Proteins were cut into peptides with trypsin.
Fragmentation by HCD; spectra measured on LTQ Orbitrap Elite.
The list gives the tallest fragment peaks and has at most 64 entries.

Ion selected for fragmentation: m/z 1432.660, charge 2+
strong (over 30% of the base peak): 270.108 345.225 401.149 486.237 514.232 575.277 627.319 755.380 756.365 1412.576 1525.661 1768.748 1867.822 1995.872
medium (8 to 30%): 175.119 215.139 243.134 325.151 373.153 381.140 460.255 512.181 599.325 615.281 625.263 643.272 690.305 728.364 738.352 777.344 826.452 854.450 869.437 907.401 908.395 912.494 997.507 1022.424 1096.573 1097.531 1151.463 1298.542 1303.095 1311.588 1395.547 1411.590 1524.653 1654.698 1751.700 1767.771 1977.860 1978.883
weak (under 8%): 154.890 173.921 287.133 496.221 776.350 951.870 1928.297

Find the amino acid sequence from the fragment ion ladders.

The 2+ precursor ion, m/z 1432.660, has neutral mass 2863.305 Da.

Stepping through the y ions from the C-terminus, beginning from water plus a proton (19.018):
y1 175.119: +156.101 = R
y3 345.225: +170.106 = a gap that could be A + V, or G + L/I
y4 460.255: +115.030 = D
y5 575.277: +115.022 = D
y6 690.305: +115.028 = perhaps D
y7 777.344: +87.039 = S
y8 908.395: +131.051 = M
y9 1022.424: +114.029 = N
y10 1151.463: +129.039 = E
y11 1298.542: +147.079 = F
y12 1412.576: +114.034 = N
y13 1525.661: +113.085 = L/I
y14 1654.698: +129.037 = E
y15 1768.748: +114.050 = N
y16 1867.822: +99.074 = V
y17 1995.872: +128.050 = Q
Whole peptide (MH+) minus the last y ion: 868.44 = an open gap

The b ladder begins at 1.007 (a proton) and is read from the N-terminus:
b2 243.134: +242.127 = a gap that could be E + L/I, or K + N
b(n) 643.272: +400.138 = an open gap
b(n) 756.365: +113.093 = L/I
b(n) 869.437: +113.072 = L/I
b(n) 997.507: +128.070 = Q
b(n) 1096.573: +99.066 = V

So far the sequence reads (242.127 Da)(400.138 Da)LLQVNELNFENMS(115.028 Da)DD(170.106 Da)R, with masses in place of the unread parts. Mass does not tell L from I, so L stands for either.

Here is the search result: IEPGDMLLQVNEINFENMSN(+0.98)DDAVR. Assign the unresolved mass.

- IE: calculated 242.127, observed 242.127
- PGDM: calculated 400.142, observed 400.138
- N(+0.98): calculated 115.027, observed 115.028
- AV: calculated 170.106, observed 170.106
Its calculated mass is 2863.300 Da, and the precursor gives 2863.305.

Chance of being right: 98%
What each peak is:
175.12 → y_1
215.14 → a_2
243.13 → b_2
270.11 → internal PGD
345.23 → y_3
401.15 → internal PGDM
460.26 → y_4
514.23 → internal PGDML
575.28 → y_5
615.28 → a_6
625.26 → b_6-18
627.32 → internal PGDMLL
643.27 → b_6
690.31 → y_6
728.36 → a_7
738.35 → b_7-18
756.37 → b_7
777.34 → y_7
869.44 → b_8
908.40 → y_8
997.51 → b_9
1022.42 → y_9
1096.57 → b_10
1151.46 → y_10
1298.54 → y_11
1303.10 → y_23-17^2+
1311.59 → y_23^2+
1395.55 → y_12-17
1412.58 → y_12
1525.66 → y_13
1654.70 → y_14
1751.70 → y_15-17
1768.75 → y_15
1867.82 → y_16
1977.86 → y_17-18
1978.88 → y_17-17
1995.87 → y_17